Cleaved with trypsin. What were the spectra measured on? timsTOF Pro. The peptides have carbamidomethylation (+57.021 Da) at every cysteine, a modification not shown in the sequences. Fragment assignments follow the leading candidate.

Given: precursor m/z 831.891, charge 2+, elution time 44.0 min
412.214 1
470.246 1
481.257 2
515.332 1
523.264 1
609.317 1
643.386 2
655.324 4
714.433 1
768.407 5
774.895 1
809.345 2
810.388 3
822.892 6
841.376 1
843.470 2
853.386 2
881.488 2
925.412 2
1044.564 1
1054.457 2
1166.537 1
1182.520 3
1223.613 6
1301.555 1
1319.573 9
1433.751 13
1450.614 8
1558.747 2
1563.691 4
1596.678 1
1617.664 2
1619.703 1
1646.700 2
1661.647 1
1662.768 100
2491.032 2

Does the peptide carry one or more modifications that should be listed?
No modification to report.

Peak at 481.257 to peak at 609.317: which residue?
Delta = 128.060; match: glutamine (Q) (residue mass 128.059).

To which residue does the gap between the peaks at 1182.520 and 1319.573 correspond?
With a residue mass of 137.059, histidine (H) matches the gap of 137.053.

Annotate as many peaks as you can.
481.257 [b4], 523.264 [y5], 609.317 [b5], 810.388 [y8], 822.892 [precursor-H2O++], 853.386 [b7], 925.412 [y9], 1054.457 [y10], 1182.520 [y11], 1301.555 [y12-H2O], 1319.573 [y12], 1450.614 [y13], 1563.691 [y14], 1662.768 [precursor]

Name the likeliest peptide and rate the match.
VLMHQEDGMVSGFGR [high, 99%]

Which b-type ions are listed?
b4, b5 and b7.

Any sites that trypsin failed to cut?
No.